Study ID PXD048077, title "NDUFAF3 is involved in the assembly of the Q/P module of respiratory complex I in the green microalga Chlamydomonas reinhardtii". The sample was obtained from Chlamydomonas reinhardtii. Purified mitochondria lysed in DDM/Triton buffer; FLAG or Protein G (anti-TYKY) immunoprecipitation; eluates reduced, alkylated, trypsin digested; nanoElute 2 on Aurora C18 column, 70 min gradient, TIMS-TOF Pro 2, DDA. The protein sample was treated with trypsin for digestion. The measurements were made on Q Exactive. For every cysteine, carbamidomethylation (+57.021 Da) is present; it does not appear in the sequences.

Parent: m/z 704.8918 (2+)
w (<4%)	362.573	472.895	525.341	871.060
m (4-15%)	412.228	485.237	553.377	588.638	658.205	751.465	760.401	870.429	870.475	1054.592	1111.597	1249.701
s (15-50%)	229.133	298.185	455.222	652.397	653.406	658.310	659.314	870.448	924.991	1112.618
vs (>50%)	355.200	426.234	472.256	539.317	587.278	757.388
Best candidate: [Formyl]-AVVGALLVADPEAR, 0.90
Mods: formylation on the N-terminus | Formula: C62H105N17O20 | Bond coverage: 8 of 13 | Source protein: NADH dehydrogenase [ubiquinone] 1 alpha subcomplex assembly factor 3 (CHLRE_12g496800v5, A0A2K3D3H9) | Order not fixed by the main ion series: A1-V3, P11-R14
Explained peaks: y2-NH3 (229.133), b4 (355.200), b5 (426.234), y4-NH3 (455.222), y4 (472.256), b6 (539.317), y5 (587.278), b7 (652.397), y6 (658.310), b8 (751.465), y7 (757.388), y8 (870.475), y10 (1054.592), y11 (1111.597)